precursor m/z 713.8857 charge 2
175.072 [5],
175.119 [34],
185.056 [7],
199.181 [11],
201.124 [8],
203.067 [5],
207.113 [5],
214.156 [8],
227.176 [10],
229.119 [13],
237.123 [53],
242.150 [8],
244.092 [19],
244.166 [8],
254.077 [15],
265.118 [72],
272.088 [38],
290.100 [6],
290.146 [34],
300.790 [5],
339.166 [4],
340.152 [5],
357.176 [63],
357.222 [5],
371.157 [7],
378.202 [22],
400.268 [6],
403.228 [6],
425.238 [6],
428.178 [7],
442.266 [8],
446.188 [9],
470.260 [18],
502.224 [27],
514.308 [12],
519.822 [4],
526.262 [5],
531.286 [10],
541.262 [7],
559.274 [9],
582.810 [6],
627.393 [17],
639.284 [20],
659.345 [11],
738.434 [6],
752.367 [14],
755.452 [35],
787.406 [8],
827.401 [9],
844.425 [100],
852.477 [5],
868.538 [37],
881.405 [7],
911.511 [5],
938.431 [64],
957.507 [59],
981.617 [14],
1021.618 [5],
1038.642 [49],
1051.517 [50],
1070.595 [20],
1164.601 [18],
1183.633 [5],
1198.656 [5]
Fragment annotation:
- 175.119: y1
- 201.124: a2
- 229.119: b2
- 290.146: y2
- 339.166: b3-H2O
- 340.152: b3-NH3
- 357.176: b3
- 403.228: y3
- 442.266: a4
- 470.260: b4
- 531.286: y4
- 659.345: y5
- 787.406: y6
- 827.401: y7-NH3
- 844.425: y7
- 957.507: y8
- 1070.595: y9
- 1198.656: y10
Peptide candidates:
1. LDQLLGQQQLDR	0.75
2. LDQILGQQQLDR	0.25
Leucine and isoleucine cannot be told apart here.
Precursor neutral mass: 1425.757 Da
Likely interfering peptide: TYIIGELHPDDR (2+, m/z 714.86): b2 265.118, b3 378.202, y4 502.224, y5 639.284, y6 752.367, y7 881.405, y8 938.431, y9 1051.517, y10 1164.601

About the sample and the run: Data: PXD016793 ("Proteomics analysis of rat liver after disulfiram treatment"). Sample origin: Rattus norvegicus. The sample: strain: Sprague-Dawley; material: liver; treatment: disulfiram; dose: 100 mg/kg body weight; medium: standard diet; time: 12 weeks. The proteins underwent trypsin digestion. The instrument was Q Exactive, and the fragmentation method was HCD.